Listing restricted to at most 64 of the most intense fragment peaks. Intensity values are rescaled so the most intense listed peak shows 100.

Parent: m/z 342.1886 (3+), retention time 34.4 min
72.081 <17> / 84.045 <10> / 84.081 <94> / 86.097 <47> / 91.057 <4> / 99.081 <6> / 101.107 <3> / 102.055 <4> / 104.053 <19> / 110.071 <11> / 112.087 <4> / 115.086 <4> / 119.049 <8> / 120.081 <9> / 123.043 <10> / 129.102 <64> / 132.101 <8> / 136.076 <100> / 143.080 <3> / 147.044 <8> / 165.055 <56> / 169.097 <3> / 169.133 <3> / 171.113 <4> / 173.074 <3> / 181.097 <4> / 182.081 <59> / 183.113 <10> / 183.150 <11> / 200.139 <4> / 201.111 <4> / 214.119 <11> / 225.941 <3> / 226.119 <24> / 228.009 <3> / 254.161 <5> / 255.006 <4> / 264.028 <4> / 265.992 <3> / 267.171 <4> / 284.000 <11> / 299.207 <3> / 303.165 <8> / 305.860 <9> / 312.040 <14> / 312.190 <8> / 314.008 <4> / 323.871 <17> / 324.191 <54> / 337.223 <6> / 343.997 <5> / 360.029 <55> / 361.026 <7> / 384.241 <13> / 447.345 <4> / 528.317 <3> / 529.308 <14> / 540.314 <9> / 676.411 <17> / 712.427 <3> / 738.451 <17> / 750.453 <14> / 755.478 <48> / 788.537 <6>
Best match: KVAKPTSMY - 90%
Molecular formula: C46H77N11O13S; Calculated mass: 1023.5423 Da; Intensity explained: 30%; Bond coverage: 3 of 8; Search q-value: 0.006; Protein's organism: Homo sapiens; Measured neutral mass: 1023.544 Da; Residues whose order the peaks leave open: K1-A3, K4-S7
Annotated peaks:
- Y immonium, 136.08
- K-NH3 immonium, 84.08
- y1, 182.08
- M immonium, 104.05
- V immonium, 72.08
- b3, 299.21
- a1, 101.11
- b7, 712.43

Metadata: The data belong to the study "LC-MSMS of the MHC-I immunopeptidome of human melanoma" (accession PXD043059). This one is from Homo sapiens. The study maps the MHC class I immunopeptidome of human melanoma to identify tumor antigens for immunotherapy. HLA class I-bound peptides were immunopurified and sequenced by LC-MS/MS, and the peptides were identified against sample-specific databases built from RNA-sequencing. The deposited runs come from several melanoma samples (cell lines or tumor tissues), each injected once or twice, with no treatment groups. Recorded for this sample: extract: MHC class I immunoprecipitated peptides. Enzyme: none (no digestion step). The peptides were measured on orbitrap.